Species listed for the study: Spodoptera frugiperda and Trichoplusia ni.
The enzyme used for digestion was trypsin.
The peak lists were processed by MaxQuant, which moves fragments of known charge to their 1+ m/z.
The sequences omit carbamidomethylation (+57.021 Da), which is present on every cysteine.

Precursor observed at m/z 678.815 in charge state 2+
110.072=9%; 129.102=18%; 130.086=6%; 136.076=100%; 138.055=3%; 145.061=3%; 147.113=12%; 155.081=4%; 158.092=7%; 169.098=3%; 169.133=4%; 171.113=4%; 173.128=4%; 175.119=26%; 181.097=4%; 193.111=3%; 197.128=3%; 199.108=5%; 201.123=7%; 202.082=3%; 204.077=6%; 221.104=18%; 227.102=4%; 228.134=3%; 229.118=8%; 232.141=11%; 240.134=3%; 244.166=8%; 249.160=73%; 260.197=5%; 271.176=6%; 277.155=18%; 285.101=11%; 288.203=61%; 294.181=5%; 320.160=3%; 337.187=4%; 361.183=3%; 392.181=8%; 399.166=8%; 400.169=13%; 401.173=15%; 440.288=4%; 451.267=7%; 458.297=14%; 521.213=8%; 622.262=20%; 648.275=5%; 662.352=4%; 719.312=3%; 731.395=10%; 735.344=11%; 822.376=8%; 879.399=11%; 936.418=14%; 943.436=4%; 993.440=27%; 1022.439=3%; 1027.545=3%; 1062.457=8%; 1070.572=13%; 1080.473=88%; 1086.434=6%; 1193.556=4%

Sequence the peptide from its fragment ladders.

The precursor ion (m/z 678.815, charge 2+) has a neutral mass of 1355.615 Da.

y series, C-terminal residue first, counted from water plus a proton (19.018):
y1 175.119: +156.101 = R
y2 232.141: +57.022 = G
y3 361.183: +129.042 = E
y4 521.213: +160.030 = C(+57.02)
y5 622.262: +101.049 = T
y6 735.344: +113.082 = L/I
y7 822.376: +87.032 = S
y8 879.399: +57.023 = G
y9 936.418: +57.019 = G
y10 993.440: +57.022 = G
y11 1080.473: +87.033 = S
y12 1193.556: +113.083 = L/I
Spacing between the final y ion and MH+: 163.07 = Y

The peptide YLSGGGSLTCEGR is the match, with a theoretical mass of 1355.614 Da. Telling L from I takes more than these masses.

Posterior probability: 99%
Peak labels: immonium Y 136.08, int(SG) 145.06, y(1)-NH3 158.09, int(LS-CO) 173.13, y(1) 175.12, int(LS) 201.12, int(SGG) 202.08, y(2) 232.14, a(2) 249.16, b(2) 277.16, y(3) 361.18, y(4) 521.21, y(5) 622.26, y(6) 735.34, y(7) 822.38, y(8) 879.40, y(9) 936.42, y(10) 993.44, y(11)-H2O 1062.46, y(11) 1080.47, y(12) 1193.56